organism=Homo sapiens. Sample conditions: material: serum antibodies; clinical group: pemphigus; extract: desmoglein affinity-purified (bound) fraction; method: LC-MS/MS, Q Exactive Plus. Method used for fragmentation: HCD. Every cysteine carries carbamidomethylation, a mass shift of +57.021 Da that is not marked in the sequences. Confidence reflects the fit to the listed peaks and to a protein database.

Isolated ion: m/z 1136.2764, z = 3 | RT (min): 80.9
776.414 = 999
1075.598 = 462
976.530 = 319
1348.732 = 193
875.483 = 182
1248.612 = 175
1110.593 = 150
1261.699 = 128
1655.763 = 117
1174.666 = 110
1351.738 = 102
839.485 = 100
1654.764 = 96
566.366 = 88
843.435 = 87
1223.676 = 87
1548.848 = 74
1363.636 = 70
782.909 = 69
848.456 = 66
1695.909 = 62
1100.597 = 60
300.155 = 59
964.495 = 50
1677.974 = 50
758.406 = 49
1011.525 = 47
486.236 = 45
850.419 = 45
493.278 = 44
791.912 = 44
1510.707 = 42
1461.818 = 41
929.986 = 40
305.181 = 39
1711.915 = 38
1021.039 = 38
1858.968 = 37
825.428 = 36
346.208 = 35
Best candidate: LTSGVHTFPAVLQSSGLYSLSSVVTVPSSSLGTK, probability 99%
Molecular formula: C152H248N38O50 | Intensity explained: 78% | Species: Homo sapiens | Observed mass: 3405.807 Da
Annotated peaks: 305.181 = y3+ | 758.406 = y8-H2O+ | 776.414 = y8+ | 782.909 = b16-H2O++ | 791.912 = b16++ | 825.428 = b8-H2O+ | 843.435 = b8+ | 848.456 = b17++ | 875.483 = y9+ | 929.986 = b18++ | 964.495 = b19-H2O++ | 976.530 = y10+ | 1011.525 = b10+ | 1021.039 = b20-H2O++ | 1075.598 = y11+ | 1110.593 = b11+ | 1174.666 = y12+ | 1223.676 = b12+ | 1261.699 = y13+ | 1348.732 = y14+ | 1351.738 = b13+ | 1461.818 = y15+ | 1548.848 = y16+ | 1695.909 = b17+ | 1711.915 = y17+ | 1858.968 = b18+